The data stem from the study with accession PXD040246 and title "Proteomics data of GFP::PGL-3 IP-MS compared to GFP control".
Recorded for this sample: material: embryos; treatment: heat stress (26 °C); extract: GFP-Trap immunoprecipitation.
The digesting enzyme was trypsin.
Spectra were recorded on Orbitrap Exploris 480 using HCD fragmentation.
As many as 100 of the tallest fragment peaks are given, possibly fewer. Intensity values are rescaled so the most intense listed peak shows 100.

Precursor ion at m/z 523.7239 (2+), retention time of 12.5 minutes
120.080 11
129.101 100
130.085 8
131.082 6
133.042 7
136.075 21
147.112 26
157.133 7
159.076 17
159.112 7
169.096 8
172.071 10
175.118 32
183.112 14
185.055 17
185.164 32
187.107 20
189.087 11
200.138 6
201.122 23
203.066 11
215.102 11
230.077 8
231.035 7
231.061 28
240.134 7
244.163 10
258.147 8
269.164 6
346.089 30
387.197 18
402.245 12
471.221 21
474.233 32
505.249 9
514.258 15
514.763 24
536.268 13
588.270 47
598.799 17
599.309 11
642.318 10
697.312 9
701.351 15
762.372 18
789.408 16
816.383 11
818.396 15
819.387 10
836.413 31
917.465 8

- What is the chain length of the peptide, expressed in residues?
  9 residues long.

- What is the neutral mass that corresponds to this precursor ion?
  Mass (neutral) 1045.433 Da, computed as (m/z − 1.00728) × 2.

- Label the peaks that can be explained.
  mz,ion
175.118,y1 +R
387.197,y3 +PD
474.233,y4 +S
588.270,y5 +N
701.351,y6 +L
816.383,y7 +D
231.061,b2 +DD
346.089,b3 +D
203.066,a2

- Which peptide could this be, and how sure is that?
  DDDLNSPDR, probability 99%